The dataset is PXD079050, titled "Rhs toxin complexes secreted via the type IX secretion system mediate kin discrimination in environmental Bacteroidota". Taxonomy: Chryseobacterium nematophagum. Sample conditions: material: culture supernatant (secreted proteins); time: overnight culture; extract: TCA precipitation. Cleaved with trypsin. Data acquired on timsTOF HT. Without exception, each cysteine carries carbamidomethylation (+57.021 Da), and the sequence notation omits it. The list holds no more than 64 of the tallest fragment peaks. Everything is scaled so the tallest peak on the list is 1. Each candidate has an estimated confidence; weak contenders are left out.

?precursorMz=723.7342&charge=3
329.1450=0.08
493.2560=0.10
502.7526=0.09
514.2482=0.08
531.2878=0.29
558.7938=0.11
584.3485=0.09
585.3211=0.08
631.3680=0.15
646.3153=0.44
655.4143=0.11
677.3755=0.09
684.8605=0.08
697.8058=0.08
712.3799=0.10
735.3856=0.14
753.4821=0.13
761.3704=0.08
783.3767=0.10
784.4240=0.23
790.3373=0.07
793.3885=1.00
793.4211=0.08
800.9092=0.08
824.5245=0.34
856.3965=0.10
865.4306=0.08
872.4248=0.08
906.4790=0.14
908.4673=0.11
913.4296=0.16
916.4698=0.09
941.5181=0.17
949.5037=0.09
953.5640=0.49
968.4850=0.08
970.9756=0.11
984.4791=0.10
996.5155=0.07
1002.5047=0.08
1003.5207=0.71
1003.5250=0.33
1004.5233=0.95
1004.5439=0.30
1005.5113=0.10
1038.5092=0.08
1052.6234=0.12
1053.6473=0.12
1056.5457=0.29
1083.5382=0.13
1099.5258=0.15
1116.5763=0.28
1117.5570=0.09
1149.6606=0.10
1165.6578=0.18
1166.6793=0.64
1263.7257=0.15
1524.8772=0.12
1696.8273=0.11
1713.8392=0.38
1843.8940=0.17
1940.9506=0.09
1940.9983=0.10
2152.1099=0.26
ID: KLLALDVAEVNPLFDIQDR
Posterior probability: 99%
Mods: none | Calculated monoisotopic mass: 2168.1841 Da | Explained intensity: 39% | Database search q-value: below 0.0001 | Protein: Formimidoylglutamase (hutG, A0A3M7L9D3) | Neutral mass: 2168.181 Da | Residues the ladder does not order: K1-V7, I16-R19
Assigned peaks: 531.2878 y4; 646.3153 y5; 793.3885 y6; 906.4790 y7; 1003.5207 y8; 1117.5570 y9; 753.4821 b7; 824.5245 b8; 953.5640 b9; 1052.6234 b10; 1166.6793 b11; 1263.7257 b12; 493.2560 y8-H2O²⁺; 1149.6606 b11-NH3